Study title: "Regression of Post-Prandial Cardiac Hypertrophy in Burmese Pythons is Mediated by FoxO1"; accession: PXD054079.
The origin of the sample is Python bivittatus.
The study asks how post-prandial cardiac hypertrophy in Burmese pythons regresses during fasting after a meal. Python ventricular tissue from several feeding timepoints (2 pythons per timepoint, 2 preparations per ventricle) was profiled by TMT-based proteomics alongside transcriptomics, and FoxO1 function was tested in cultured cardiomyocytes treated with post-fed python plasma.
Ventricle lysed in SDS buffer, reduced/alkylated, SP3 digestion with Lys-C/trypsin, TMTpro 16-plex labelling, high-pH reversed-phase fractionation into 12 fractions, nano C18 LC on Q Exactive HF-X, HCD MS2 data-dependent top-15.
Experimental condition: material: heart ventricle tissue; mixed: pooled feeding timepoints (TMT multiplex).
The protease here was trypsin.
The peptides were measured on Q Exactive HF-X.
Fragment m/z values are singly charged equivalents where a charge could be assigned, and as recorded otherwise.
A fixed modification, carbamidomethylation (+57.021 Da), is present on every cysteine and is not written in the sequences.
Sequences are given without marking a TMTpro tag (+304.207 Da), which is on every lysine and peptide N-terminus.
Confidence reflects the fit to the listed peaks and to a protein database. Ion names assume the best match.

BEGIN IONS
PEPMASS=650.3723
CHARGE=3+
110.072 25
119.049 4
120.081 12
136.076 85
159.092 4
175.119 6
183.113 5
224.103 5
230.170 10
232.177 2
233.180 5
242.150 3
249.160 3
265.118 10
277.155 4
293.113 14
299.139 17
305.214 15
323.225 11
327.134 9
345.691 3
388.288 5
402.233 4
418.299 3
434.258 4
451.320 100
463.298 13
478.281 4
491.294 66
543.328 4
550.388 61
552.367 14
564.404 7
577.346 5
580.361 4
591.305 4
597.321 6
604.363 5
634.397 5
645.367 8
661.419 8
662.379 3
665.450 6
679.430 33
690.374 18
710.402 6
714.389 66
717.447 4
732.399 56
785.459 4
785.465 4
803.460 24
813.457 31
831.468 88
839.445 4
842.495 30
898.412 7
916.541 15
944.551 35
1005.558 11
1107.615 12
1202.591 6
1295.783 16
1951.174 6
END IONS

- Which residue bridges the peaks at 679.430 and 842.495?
  The spacing of 163.065 matches tyrosine (Y), whose residue mass is 163.063.

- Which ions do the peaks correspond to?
  451.32	y_1
550.39	y_2
679.43	y_3
842.50	y_4
1005.56	y_5
491.29	b_1
645.37	b_3
732.40	b_4
831.47	b_5
944.55	b_6
1107.62	b_7
661.42	y_3-H2O
714.39	b_4-H2O
813.46	b_5-H2O
463.30	a_1
249.16	LY-CO internal
265.12	YE-CO internal
277.16	LY internal
293.11	YE internal
299.14	YY-CO internal
327.13	YY internal
136.08	imm. Y
159.09	imm. W
305.21	cleaved tag

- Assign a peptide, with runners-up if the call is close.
  WPGSVLYYEVK (0.99)

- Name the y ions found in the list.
  y1, y2, y3, y4 and y5.

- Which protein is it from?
  Delta(14)-sterol reductase LBR (LBR, A0A9F2WCL2), residues 16 to 26.

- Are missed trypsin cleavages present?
  No, none.

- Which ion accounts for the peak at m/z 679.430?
  That's y_3 at m/z 679.430, in other words the last 3 residues (EVK), charge 1+.